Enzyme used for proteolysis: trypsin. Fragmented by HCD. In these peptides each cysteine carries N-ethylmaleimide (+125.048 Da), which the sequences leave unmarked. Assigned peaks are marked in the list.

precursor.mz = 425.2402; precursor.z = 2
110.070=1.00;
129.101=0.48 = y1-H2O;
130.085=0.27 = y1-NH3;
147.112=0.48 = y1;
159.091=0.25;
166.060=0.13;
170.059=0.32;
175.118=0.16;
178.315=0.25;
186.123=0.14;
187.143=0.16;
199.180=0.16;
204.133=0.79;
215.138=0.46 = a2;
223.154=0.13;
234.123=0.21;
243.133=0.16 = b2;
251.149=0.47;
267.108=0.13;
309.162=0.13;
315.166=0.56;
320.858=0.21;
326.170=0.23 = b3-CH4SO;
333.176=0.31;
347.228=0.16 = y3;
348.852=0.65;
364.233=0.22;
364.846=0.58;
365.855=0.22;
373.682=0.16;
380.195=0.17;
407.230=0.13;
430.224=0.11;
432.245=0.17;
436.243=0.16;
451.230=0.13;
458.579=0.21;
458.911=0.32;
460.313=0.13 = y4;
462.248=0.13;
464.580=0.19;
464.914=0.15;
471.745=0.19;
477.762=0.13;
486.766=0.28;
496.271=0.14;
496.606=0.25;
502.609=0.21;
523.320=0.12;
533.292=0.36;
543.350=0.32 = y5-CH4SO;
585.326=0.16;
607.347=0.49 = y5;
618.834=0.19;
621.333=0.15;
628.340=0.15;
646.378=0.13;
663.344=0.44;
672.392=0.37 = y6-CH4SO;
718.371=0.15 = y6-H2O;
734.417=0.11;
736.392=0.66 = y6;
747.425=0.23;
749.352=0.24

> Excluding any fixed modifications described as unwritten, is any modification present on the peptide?
Yes. Reportable: oxidation on M3.

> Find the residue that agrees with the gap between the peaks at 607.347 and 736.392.
Difference 129.045, in line with glutamate (E) (residue mass 129.043).

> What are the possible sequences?
LEM[Oxidation]LSLK (0.99)